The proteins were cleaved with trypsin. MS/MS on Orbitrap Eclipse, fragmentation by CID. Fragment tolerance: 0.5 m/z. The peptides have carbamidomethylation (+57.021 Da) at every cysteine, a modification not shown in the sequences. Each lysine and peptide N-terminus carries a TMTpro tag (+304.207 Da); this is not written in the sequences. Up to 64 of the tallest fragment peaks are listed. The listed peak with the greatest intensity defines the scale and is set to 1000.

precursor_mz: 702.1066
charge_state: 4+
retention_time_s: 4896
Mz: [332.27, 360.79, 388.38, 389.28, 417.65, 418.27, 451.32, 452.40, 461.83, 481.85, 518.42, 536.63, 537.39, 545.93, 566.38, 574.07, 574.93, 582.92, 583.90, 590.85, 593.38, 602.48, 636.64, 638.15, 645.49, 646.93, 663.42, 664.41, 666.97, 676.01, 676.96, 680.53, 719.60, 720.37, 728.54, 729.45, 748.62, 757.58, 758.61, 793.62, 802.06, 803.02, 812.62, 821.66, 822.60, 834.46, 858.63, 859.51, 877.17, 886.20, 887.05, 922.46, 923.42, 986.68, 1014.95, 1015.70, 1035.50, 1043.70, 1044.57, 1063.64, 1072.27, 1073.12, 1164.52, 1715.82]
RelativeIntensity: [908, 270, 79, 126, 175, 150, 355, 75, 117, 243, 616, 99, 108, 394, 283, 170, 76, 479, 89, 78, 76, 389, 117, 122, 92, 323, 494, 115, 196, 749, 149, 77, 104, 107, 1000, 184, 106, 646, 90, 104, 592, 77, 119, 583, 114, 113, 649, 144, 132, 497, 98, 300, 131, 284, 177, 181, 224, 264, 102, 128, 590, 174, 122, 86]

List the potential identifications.
IDCDNLEQYFIQQGGGPDK
Estimated probability: 0.99

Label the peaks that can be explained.
332.27 y3^2; 360.79 y4^2; 389.28 y5^2; 417.65 y6^2; 418.27 b1; 451.32 y1; 452.40 y1 13C; 461.83 b5^2; 481.85 y7^2; 518.42 b6^2; 545.93 y8^2; 566.38 y2; 582.92 b7^2; 593.38 y9-H2O^2; 602.48 y9^2; 645.49 y3-H2O; 646.93 b8^2; 663.42 y3; 664.41 y3 13C; 666.97 y10-H2O^2; 676.01 y10^2; 719.60 b9-H2O^2; 720.37 y4; 728.54 b9^2; 748.62 y11-H2O^2; 757.58 y11^2; 802.06 b10^2; 812.62 y12-H2O^2; 821.66 y12^2; 834.46 y6; 858.63 b11^2; 877.17 y13-H2O^2; 886.20 y13^2; 922.46 b5; 923.42 b5 13C; 986.68 b13^2; 1014.95 b14^2; 1035.50 b6; 1043.70 b15^2; 1072.27 b16^2; 1164.52 b7; 1715.82 b11

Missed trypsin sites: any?
It has none.

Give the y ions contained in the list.
y1, y2, y3, y4, y5, y6, y7, y8, y9, y10, y11, y12 and y13.

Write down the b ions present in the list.
b1, b5, b6, b7, b8, b9, b10, b11, b13, b14, b15 and b16.

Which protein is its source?
ATP-dependent RNA helicase DDX1 (DDX1, Q92499), residues 517 to 535.